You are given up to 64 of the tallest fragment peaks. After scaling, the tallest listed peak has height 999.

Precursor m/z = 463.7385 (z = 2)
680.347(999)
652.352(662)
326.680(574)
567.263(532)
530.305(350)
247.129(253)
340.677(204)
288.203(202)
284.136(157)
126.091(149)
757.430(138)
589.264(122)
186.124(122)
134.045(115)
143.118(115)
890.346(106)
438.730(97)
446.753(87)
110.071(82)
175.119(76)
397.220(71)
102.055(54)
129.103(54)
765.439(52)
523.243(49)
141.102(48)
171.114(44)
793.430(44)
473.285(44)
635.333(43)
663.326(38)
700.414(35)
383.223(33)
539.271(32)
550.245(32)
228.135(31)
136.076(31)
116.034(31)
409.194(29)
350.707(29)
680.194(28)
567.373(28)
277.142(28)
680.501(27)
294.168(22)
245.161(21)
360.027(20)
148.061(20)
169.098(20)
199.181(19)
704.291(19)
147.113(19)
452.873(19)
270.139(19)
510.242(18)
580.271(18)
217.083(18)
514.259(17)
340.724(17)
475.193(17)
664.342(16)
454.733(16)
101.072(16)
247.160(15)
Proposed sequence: HRDTGILD
Confidence in the match: 0.99
Not ruled out: -
Mods: none; Chemical formula: C38H63N13O14; Monoisotopic mass: 925.4617 Da; Precursor mass error: +0.8 ppm; Intensity explained: 55%; Bond coverage: 6 of 7; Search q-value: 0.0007; Precursor neutral mass: 925.462 Da
Fragment annotation: 110.071 H immonium, 116.034 y1-H2O, 134.045 y1, 143.118 internal GI-CO, 171.114 internal GI, 217.083 internal DT, 247.129 y2, 277.142 b2-NH3, 284.136 b5(2+), 294.168 b2, 340.677 b6(2+), 397.220 b7(2+), 409.194 b3, 454.733 precursor-H2O(2+), 510.242 b4, 539.271 a5, 567.263 b5, 652.352 a6, 663.326 b6-NH3, 680.347 b6, 765.439 a7, 793.430 b7

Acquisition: The sample material stems from Mus musculus. Cleavage enzyme: trypsin. Which instrument and fragmentation? Orbitrap Exploris 480 and HCD.